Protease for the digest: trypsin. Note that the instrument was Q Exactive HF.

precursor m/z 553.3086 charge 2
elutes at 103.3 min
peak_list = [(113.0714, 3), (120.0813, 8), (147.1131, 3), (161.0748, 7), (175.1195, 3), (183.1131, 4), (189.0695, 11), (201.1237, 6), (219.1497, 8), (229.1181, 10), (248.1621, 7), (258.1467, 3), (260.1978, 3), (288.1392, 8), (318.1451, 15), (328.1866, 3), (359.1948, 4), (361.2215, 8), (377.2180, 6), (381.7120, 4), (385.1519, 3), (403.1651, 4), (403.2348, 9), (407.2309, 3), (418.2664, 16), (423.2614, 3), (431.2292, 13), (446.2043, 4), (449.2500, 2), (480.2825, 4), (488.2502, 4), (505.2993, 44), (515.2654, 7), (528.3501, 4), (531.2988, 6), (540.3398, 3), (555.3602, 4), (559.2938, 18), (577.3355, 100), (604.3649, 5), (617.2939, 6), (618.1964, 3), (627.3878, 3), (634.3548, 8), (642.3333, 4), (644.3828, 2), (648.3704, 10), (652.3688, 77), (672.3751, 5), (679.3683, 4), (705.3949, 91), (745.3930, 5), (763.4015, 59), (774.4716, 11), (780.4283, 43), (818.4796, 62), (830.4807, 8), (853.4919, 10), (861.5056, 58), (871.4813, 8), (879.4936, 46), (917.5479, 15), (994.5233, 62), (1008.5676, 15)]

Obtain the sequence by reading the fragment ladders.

Precursor at m/z 553.3086 and 2+, hence neutral mass 1104.603 Da.

From a start of water plus a proton (19.018), the y ions read from the C-terminal end:
y1 147.1131: +128.0953 = K
y2 260.1978: +113.0847 = L/I
y3 423.2614: +163.0636 = Y
y4 480.2825: +57.0211 = G
y5 577.3355: +97.0530 = P
y6 648.3704: +71.0349 = A
y7 705.3949: +57.0245 = G
y8 818.4796: +113.0847 = L/I
y9 917.5479: +99.0683 = V
From the final y ion to the whole peptide (MH+): 188.06 = a gap that could be G + M, or S + T

b ladder (N-terminus first), start = proton (1.007):
b2 189.0695: +188.0622 = a gap that could be G + M, or S + T
b3 288.1392: +99.0697 = V

These singly charged ions give only part of the sequence: {188.0622}VLGAPGYLK. Each L may be isoleucine.

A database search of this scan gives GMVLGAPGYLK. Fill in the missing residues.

188.0622 = GM (calculated 188.062)
Total: 1104.600 Da calculated, 1104.603 Da from the precursor.

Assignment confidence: 0.99
Identified fragments:
147.1131 y1+
161.0748 a2+
189.0695 b2+
260.1978 y2+
288.1392 b3+
318.1451 internal-PGY
423.2614 y3+
431.2292 internal-PGYL
480.2825 y4+
577.3355 y5+
648.3704 y6+
705.3949 y7+
818.4796 y8+
917.5479 y9+